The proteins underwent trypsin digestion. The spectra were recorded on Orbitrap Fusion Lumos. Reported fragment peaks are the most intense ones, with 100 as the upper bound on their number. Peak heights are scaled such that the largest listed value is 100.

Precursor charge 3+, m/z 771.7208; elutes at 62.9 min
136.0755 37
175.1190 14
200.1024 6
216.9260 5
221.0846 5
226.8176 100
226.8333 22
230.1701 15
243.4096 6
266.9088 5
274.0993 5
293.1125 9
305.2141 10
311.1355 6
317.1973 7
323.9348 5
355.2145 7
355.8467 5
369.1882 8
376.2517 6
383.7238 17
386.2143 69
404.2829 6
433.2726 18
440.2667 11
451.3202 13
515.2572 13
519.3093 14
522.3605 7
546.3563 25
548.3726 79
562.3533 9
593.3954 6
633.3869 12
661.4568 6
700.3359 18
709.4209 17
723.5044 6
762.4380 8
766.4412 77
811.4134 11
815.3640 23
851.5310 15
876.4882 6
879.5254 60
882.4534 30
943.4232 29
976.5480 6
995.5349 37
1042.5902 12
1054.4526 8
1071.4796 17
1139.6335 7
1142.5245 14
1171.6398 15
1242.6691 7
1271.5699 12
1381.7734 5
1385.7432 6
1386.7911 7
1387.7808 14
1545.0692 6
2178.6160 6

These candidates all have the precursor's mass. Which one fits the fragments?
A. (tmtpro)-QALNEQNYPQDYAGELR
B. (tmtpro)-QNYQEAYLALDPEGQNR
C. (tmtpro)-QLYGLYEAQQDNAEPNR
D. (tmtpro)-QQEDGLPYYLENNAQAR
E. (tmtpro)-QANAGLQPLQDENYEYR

Candidate C, (tmtpro)-QLYGLYEAQQDNAEPNR. b and y ions with a match: 2 for A, 4 for B, 17 for C, 2 for D and 2 for E.

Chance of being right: 0.99
Peaks accounted for: 766.4412: b4; 386.2143: y3; 879.5254: b5; 136.0755: imm. Y; 943.4232: y8; 546.3563: b2; 815.3640: y7; 700.3359: y6; 433.2726: b1; 709.4209: b3; 1071.4796: y9; 1171.6398: b7; 851.5310: a5; 1142.5245: y10; 175.1190: y1; 515.2572: y4; 1271.5699: y11; 1042.5902: b6; 305.2141: whole tag; 293.1125: internal YE; 1054.4526: y9-17; 369.1882: y3-17; 1242.6691: b8; 200.1024: internal AQ
Probable second peptide in the scan: (tmtpro)-VDYEAIPK(tmtpro), 2+, precursor 771.95. Ions: 451.3202: y1; 519.3093: b2; 548.3726: y2; 661.4568: y3; 811.4134: b4; 882.4534: b5; 995.5349: b6; 1139.6335: y7